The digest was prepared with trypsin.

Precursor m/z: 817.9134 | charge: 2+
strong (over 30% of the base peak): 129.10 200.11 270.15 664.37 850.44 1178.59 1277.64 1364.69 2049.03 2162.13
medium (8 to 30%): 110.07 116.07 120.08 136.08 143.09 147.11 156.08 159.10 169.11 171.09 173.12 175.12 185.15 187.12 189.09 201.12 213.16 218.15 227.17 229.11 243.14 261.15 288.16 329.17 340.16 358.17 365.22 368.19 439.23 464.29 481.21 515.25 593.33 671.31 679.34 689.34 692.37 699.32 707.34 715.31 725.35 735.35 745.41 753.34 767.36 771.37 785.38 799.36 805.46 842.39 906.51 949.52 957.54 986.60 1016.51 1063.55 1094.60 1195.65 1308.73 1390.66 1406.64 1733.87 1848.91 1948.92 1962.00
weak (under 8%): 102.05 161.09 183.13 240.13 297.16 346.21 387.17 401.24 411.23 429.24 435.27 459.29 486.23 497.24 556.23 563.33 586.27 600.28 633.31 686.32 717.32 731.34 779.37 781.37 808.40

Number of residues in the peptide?
Number of residues: 16.

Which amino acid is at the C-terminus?
Lysine [K].

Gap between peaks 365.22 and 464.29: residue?
Observed difference: 99.07. Matching residue: valine (V). Residue mass: 99.07.

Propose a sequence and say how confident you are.
AAGASVDNVWAEVFAK
Match confidence: confident, 99%
Competing matches: none found

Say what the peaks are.
102.05 -> Imm-E; 120.08 -> Imm-F; 218.15 -> y2; 340.16 -> b5-H2O; 358.17 -> b5; 365.22 -> y3; 439.23 -> b6-H2O; 464.29 -> y4; 486.23 -> VWAE internal; 593.33 -> y5; 664.37 -> y6; 686.32 -> b8; 767.36 -> b9-H2O; 785.38 -> b9; 850.44 -> y7; 949.52 -> y8; 1063.55 -> y9; 1178.59 -> y10; 1364.69 -> y12
Further peaks fit a co-eluting peptide: LLEEDETLEQFLR/2 at m/z 817.92, with 175.12 -> y1; 435.27 -> y3; 563.33 -> y4; 692.37 -> y5; 805.46 -> y6; 906.51 -> y7